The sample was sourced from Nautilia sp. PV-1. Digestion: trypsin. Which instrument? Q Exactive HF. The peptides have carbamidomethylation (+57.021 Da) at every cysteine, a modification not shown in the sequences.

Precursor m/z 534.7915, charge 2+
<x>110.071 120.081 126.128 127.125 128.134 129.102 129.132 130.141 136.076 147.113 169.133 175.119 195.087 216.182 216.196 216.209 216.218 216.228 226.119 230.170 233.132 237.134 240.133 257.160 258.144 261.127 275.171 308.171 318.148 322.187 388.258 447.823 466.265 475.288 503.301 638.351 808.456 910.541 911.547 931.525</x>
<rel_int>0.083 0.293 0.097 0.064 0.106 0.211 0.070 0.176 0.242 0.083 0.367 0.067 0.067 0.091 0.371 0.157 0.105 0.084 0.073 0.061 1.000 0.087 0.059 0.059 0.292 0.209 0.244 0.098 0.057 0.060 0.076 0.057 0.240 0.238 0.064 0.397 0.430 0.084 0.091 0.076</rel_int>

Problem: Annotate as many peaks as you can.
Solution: 147.11 is y1 +K; 275.17 is y2 +Q; 388.26 is y3 +I; 475.29 is y4 +S; 638.35 is y5 +Y; 808.46 is y7 +GI; 261.13 is b2 +M[+15.9949]L; 318.15 is b3 +G; 129.10 is y1-H2O; 257.16 is y2-H2O; 258.14 is y2-NH3; 233.13 is a2; 136.08 is imm Y

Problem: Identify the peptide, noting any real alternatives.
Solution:
  M[+15.9949]LGIYSIQK - secure

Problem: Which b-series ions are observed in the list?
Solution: b2 and b3.